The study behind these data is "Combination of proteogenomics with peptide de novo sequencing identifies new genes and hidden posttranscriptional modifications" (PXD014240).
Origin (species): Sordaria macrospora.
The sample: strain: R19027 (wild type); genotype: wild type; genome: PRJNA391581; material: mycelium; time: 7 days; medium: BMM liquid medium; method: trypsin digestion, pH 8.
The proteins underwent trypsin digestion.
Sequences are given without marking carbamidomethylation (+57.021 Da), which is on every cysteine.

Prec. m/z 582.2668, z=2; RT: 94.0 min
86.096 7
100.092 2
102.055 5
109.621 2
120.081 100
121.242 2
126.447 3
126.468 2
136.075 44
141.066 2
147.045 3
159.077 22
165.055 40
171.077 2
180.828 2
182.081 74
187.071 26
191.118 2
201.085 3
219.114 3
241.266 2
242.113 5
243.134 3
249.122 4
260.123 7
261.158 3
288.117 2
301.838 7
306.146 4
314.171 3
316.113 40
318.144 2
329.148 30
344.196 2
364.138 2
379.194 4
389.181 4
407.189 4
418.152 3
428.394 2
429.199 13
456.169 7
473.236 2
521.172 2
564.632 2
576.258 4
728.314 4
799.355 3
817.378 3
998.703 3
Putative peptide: DAELFTSAFY
Estimated probability: 0.99
Theoretical neutral mass: 1162.5183 Da
Backbone bonds with an ion: 5 of 9
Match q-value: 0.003
Protein match: Peptidase A1 domain-containing protein (SMACR_07843, A0A8S8ZLD4)
Position in protein: 259-268
Cleavage: one end was not made by the enzyme
Fragment matches: 120.08 imm(F), 182.08 y1, 136.08 imm(Y), 316.11 b3, 329.15 y2, 187.07 b2, 159.08 a2, 429.20 b4, 260.12 internal TSA, 86.10 imm(L/I), 102.06 imm(E), 242.11 internal TSA-H2O, 407.19 internal FTSA, 306.15 internal SAF, 249.12 internal FT, 314.17 internal AEL, 201.09 internal AE, 261.16 internal LF, 243.13 internal EL, 817.38 b8-H2O, 219.11 internal AF, 288.12 a3, 191.12 internal AF-CO